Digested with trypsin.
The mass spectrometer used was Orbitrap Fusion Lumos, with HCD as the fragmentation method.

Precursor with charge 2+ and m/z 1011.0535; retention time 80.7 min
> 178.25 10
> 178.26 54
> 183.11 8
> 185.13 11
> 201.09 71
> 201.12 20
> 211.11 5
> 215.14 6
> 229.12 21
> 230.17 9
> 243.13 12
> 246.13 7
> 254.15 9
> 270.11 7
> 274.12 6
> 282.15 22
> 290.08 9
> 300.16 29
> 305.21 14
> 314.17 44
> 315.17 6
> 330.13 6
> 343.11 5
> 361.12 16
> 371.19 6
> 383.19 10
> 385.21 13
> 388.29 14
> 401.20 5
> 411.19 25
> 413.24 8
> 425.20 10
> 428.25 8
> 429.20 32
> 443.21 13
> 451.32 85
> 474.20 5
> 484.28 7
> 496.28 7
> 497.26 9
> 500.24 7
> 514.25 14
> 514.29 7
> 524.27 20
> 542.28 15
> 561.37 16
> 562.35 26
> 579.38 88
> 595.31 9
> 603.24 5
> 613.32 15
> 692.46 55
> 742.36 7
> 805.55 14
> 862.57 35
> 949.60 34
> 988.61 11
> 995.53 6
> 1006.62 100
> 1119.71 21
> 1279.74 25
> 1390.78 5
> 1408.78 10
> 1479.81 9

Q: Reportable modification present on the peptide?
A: The answer is yes: carbamidomethylation on C8 and a TMTpro tag on K16.

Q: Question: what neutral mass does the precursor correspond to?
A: 2020.092 Da, calculated as (m/z − 1.00728) × 2.

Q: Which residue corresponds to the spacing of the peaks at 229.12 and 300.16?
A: Gap of 71.04 observed, consistent with residue mass 71.04 for alanine (A).

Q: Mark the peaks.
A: y1 +K[+304.2071] = 451.32, y2 +Q = 579.38, y3 +I = 692.46, y4 +L = 805.55, y5 +G = 862.57, y6 +S = 949.60, y7 +G = 1006.62, y8 +I = 1119.71, y9 +C[+57.0215] = 1279.74, y10 +E = 1408.78, y11 +A = 1479.81, b2 +EV = 229.12, b3 +A = 300.16, b4 +E = 429.20, b5 +L = 542.28, b6 +A = 613.32, b7 +E = 742.36, y2-H2O = 561.37, y2-NH3 = 562.35, y7-H2O = 988.61, y10-H2O = 1390.78, b2-H2O = 211.11, b3-H2O = 282.15, b4-H2O = 411.19, b5-H2O = 524.27, b6-H2O = 595.31, a2 = 201.12, a4 = 401.20, a5 = 514.29, internal LA = 185.13, internal AE = 201.09, internal EL-CO = 215.14, internal EL = 243.13, internal C[+57.0215]I-CO = 246.13, internal C[+57.0215]I = 274.12, internal EC[+57.0215] = 290.08, internal AEL = 314.17, internal IGSG = 315.17, internal AEC[+57.0215]-H2O = 343.11, internal AEC[+57.0215] = 361.12, internal AELA = 385.21, internal VAEL = 413.24, internal ELAE = 443.21, internal LAEC[+57.0215] = 474.20, whole tag = 305.21

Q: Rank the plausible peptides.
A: {"EVAELAEC[+57.0215]IGSGLIQK[+304.2071]": "very strong, 99%"}

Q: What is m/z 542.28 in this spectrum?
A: That peak, m/z 542.28, is b5: the first 5 residues (EVAEL), charge 1+.

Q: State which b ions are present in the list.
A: b2, b3, b4, b5, b6 and b7.

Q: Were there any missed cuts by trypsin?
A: No site was missed.